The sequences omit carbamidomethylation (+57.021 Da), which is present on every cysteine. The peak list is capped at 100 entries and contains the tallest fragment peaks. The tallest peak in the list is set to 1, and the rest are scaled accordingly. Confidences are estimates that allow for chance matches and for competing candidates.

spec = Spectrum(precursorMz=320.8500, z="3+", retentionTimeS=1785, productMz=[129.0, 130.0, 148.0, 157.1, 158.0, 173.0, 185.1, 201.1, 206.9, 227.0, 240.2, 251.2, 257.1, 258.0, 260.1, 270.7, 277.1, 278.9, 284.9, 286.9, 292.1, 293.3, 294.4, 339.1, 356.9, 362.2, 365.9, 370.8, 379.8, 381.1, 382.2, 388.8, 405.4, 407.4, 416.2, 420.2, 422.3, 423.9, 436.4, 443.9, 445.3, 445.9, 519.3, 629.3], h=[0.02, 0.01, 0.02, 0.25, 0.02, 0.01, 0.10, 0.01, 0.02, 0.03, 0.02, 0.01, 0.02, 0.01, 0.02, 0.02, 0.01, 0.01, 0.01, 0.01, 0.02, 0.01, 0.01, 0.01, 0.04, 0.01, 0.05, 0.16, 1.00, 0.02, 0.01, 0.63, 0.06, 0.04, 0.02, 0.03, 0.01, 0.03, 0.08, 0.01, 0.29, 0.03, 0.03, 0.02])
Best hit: AIEKVKSGE (prob. 0.99)
Theoretical neutral mass: 959.5288 Da | Share of listed intensity explained: 76% | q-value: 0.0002 | Protein's organism: Schizosaccharomyces pombe | Measured neutral mass: 959.528 Da | Order not fixed by the main ion series: E3-K4, K6-G8
Fragment annotation: 148.0 = y1+ | 420.2 = y4+ | 519.3 = y5+ | 388.8 = y7++ | 445.3 = y8++ | 185.1 = b2+ | 407.4 = b8++ | 379.8 = y7-H2O++ | 436.4 = y8-H2O++ | 157.1 = a2+

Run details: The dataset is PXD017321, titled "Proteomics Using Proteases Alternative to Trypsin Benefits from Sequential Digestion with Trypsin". Taxon: Schizosaccharomyces pombe OY26. Sample details: strain: oy26; material: whole cell lysate; extract: in-gel digest with GluC. The protease used was Glu-C. These are CID spectra acquired on LTQ Orbitrap Elite. Fragments were measured at unit resolution, so match them within 0.5 m/z.